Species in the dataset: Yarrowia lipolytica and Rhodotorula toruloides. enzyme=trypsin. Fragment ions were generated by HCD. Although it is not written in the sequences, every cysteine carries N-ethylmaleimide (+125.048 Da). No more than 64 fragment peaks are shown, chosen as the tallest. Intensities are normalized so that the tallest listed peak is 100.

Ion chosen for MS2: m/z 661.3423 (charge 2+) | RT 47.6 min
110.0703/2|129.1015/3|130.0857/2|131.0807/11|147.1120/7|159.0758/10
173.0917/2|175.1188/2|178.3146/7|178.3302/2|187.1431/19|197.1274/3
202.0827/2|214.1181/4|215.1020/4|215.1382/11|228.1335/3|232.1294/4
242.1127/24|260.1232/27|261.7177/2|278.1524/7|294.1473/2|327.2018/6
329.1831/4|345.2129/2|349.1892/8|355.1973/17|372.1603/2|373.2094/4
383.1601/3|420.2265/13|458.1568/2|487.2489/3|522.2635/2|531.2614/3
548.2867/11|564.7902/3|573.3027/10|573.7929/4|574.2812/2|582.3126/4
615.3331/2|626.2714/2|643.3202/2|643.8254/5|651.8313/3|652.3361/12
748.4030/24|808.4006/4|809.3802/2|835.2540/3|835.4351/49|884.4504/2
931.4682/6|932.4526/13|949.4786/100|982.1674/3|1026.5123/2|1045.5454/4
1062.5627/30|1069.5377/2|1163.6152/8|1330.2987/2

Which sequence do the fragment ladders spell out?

The precursor ion (m/z 661.3423, charge 2+) has a neutral mass of 1320.670 Da.

y series (read from the C-terminus; start 19.018, water plus a proton):
y1 147.1120: +128.0942 = K
y2 278.1524: +131.0404 = M
y3 349.1892: +71.0368 = A
y4 420.2265: +71.0373 = A
y5 548.2867: +128.0602 = Q
y7 748.4030: +200.1163 = a gap (could be L/I + S, or T + V, in either order)
y8 835.4351: +87.0321 = S
y9 949.4786: +114.0435 = N
y10 1062.5627: +113.0841 = L/I
y11 1163.6152: +101.0525 = T
Gap between the last y ion and the whole peptide (MH+): 158.06 = a gap (could be A + S, or G + T, in either order)

b ions: N-terminus first, starting mass one proton (1.007):
b2 159.0758: +158.0685 = a gap (could be A + S, or G + T, in either order)
b3 260.1232: +101.0474 = T
b4 373.2094: +113.0862 = L/I
b5 487.2489: +114.0395 = N
b6 574.2812: +87.0323 = S

These steps get as far as (158.0685 Da)TLNS(200.1163 Da)QAAMK, leaving the gaps open. L = Leu or Ile.

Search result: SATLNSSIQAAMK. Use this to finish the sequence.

SA weighs 158.069, for the gap of 158.0685.
SI weighs 200.116, for the gap of 200.1163.
Calculated mass 1320.671 Da; observed 1320.670 Da.

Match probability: 99%
Annotated peaks: 147.1120 -> y(1) | 278.1524 -> y(2) | 349.1892 -> y(3) | 420.2265 -> y(4) | 548.2867 -> y(5) | 748.4030 -> y(7) | 835.4351 -> y(8) | 949.4786 -> y(9) | 1062.5627 -> y(10) | 1163.6152 -> y(11) | 582.3126 -> y(11)^2 | 159.0758 -> b(2) | 260.1232 -> b(3) | 373.2094 -> b(4) | 487.2489 -> b(5) | 574.2812 -> b(6) | 129.1015 -> y(1)-18 | 130.0857 -> y(1)-17 | 531.2614 -> y(5)-17 | 931.4682 -> y(9)-18 | 932.4526 -> y(9)-17 | 1045.5454 -> y(10)-17 | 573.3027 -> y(11)-18^2 | 573.7929 -> y(11)-17^2 | 242.1127 -> b(3)-18 | 355.1973 -> b(4)-18 | 884.4504 -> b(9)-18 | 1026.5123 -> b(11)-18 | 131.0807 -> a(2) | 232.1294 -> a(3) | 345.2129 -> a(4) | 652.3361 -> precursor-18^2 | 173.0917 -> int. AT | 187.1431 -> int. TL-28 | 197.1274 -> int. TL-18 | 202.0827 -> int. NS | 215.1382 -> int. TL | 228.1335 -> int. LN | 329.1831 -> int. TLN